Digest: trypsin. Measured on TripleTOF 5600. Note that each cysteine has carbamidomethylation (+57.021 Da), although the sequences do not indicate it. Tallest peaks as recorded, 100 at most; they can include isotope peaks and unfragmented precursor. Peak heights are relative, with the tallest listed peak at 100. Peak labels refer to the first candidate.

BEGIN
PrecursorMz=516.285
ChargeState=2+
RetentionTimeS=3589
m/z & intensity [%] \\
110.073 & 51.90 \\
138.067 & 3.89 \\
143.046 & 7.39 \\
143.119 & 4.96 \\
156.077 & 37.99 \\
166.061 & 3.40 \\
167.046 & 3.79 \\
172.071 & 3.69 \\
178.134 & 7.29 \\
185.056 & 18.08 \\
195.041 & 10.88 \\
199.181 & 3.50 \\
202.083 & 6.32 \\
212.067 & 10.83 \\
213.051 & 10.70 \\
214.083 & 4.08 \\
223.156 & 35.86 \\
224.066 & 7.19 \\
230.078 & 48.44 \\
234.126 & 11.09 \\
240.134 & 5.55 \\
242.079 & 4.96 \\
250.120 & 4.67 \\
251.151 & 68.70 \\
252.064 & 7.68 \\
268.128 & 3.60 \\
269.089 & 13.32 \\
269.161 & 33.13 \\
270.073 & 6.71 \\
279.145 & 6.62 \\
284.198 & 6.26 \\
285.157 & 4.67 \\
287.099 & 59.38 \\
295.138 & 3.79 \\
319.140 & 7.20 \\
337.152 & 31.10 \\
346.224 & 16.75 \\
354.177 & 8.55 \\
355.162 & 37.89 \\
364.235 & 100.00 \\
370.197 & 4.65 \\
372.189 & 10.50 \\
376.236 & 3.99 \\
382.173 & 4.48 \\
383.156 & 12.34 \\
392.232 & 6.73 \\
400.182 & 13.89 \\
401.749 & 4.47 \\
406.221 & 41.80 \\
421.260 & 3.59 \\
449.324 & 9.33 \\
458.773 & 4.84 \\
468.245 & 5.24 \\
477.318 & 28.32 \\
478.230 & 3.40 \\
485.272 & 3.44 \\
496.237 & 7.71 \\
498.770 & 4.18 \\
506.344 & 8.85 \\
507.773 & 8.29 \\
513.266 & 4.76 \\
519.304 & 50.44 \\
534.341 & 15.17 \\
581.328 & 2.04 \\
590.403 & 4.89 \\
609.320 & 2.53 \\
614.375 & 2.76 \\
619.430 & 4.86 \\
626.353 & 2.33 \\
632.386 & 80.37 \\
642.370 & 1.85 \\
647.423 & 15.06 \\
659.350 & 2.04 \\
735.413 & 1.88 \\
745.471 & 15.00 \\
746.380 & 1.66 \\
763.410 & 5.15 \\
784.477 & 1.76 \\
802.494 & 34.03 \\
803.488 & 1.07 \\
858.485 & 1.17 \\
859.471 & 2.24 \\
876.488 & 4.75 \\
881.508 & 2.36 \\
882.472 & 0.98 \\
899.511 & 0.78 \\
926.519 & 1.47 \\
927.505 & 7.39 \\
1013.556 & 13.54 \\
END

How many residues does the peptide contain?
9 residues.

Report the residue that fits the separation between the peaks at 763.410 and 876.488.
Gap of 113.078 observed, consistent with residue mass 113.084 for leucine or isoleucine (L/I).

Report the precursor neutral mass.
Multiplying (m/z − 1.00728) by 2 gives a neutral mass of 1030.555 Da.

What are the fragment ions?
156.077 y1+ +H, 269.161 y2+ +I, 406.221 y3+ +H, 519.304 y4+ +L, 632.386 y5+ +L, 745.471 y6+ +L, 802.494 y7+ +G, 401.749 y7++, 458.773 y8++ +N, 230.078 b2+ +DN, 287.099 b3+ +G, 400.182 b4+ +L, 513.266 b5+ +L, 626.353 b6+ +L, 763.410 b7+ +H, 876.488 b8+ +I, 138.067 y1-H2O+, 251.151 y2-H2O+, 899.511 y8-NH3+, 212.067 b2-H2O+, 213.051 b2-NH3+, 269.089 b3-H2O+, 270.073 b3-NH3+, 382.173 b4-H2O+, 383.156 b4-NH3+, 496.237 b5-NH3+, 609.320 b6-NH3+, 746.380 b7-NH3+, 858.485 b8-H2O+, 859.471 b8-NH3+, 202.083 a2+, 372.189 a4+, 485.272 a5+, 735.413 a7+, 507.773 prec-NH3++, 172.071 internal-NG, 284.198 internal-GLL, 285.157 internal-NGL, 364.235 internal-LLH, 477.318 internal-LLLH, 110.073 Imm-H

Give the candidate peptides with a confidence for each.
DNGLLLHIH (confidence 0.99)

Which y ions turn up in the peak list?
y1, y2, y3, y4, y5, y6, y7 and y8.